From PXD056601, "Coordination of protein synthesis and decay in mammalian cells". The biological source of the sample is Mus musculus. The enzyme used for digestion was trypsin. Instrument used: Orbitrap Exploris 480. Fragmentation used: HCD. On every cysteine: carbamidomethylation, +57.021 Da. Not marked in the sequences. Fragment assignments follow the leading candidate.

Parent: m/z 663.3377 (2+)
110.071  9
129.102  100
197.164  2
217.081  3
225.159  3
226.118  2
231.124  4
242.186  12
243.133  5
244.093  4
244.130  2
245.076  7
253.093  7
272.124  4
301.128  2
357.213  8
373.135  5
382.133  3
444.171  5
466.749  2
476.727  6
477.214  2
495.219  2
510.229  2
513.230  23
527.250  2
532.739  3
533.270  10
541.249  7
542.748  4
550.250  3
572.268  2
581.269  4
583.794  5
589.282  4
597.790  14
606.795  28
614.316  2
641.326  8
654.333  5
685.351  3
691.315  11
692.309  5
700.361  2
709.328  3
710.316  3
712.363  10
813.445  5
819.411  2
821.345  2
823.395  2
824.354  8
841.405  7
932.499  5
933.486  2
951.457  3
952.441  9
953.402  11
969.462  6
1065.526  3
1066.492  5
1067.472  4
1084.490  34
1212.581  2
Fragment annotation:
ion	m/z
y4	513.230
y5	641.326
y6	712.363
y7	841.405
y8	969.462
y9	1084.490
y9(2+)	542.748
y10	1212.581
y10(2+)	606.795
b2	242.186
b3	357.213
b5	614.316
b6	685.351
b7	813.445
b9	1065.526
b9(2+)	533.270
b10(2+)	597.790
y2-H2O	243.133
y4-H2O	495.219
y7-H2O	823.395
y8-H2O	951.457
y8-NH3	952.441
y8-NH3(2+)	476.727
y9-NH3	1067.472
b2-NH3	225.159
b8-H2O	932.499
b8-NH3	933.486
b8-H2O(2+)	466.749
b10-NH3(2+)	589.282
p-H2O(2+)	654.333
int DE-CO	217.081
int DQ	244.093
int KD	244.130
int DE	245.076
int HD	253.093
int DQE	373.135
int HDE	382.133
int DQEA	444.171
int KHDE	510.229
imm(H)	110.071
Putative IDs:
1. LKDQEAKHDEL [0.99]
Mods: none | Formula: C56H92N16O21 | Calculated monoisotopic mass: 1324.6623 Da | Precursor mass error: -1.1 ppm | Protein: Peptidyl-prolyl cis-trans isomerase FKBP9 (Fkbp9, Q9Z247) | Order taken from the database: H8-D9